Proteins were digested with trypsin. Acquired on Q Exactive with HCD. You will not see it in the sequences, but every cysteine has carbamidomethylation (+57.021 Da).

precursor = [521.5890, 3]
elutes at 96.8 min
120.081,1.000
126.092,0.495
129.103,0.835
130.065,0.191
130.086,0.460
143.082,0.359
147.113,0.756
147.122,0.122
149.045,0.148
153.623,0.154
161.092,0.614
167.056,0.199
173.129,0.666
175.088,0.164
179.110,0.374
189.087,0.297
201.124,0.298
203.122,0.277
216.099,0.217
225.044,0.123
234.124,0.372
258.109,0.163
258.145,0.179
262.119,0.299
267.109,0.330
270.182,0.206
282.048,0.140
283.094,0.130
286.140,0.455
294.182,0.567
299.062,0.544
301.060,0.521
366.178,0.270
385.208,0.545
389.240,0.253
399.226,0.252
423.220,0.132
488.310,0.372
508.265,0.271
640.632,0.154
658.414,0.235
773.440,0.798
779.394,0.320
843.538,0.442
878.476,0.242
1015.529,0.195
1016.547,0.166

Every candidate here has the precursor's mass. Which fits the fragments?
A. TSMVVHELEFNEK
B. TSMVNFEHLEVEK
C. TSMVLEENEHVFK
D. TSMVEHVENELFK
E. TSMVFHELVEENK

TSMVEHVENELFK (D). How many b and y ions does each candidate match? 3 for A, 2 for B, 3 for C, 7 for D and 2 for E.

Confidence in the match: 0.99
Explained peaks: 147.113 = y(1); 294.182 = y(2); 779.394 = y(6); 878.476 = y(7); 1015.529 = y(8); 508.265 = y(8)^2+; 189.087 = b(2); 129.103 = y(1)-H2O; 130.086 = y(1)-NH3; 161.092 = a(2); 366.178 = int(VEH); 120.081 = imm(F)